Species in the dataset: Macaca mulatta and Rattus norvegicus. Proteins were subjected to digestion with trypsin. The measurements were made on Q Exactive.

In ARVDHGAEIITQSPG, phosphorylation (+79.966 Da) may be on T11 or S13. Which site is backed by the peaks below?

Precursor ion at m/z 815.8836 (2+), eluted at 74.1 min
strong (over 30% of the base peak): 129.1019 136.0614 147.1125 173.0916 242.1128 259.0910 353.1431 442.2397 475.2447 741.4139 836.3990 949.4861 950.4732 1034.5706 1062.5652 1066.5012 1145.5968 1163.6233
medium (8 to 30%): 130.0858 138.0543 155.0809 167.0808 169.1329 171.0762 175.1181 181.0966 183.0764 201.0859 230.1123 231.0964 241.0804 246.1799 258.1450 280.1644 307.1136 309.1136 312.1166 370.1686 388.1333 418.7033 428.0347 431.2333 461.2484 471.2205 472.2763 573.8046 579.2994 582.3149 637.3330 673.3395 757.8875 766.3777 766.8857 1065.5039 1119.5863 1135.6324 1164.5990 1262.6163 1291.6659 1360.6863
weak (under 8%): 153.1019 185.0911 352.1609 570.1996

Agreement with b11 2+ at 582.3149, b11 at 1163.6233 and b12 at 1291.6659 is found for S13 but not for T11. Site: S13. Peptide: ARVDHGAEIITQS[Phospho]PG.

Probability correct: 0.99
Ion assignments:
155.0809	y2-H2O
173.0916	y2
183.0764	AE-H2O internal
201.0859	AE internal
230.1123	TQ internal
242.1128	y3-H3PO4
352.1609	VDH internal
370.1686	y4-H3PO4
418.7033	b8 2+
442.2397	b4
471.2205	y5-H3PO4
475.2447	b9 2+
579.2994	b5
582.3149	b11 2+
637.3330	b12-H2O 2+
766.8857	prec-H3PO4 2+
836.3990	b8
949.4861	b9
1034.5706	a10
1062.5652	b10
1145.5968	b11-H2O
1163.6233	b11
1291.6659	b12
1360.6863	b13-H3PO4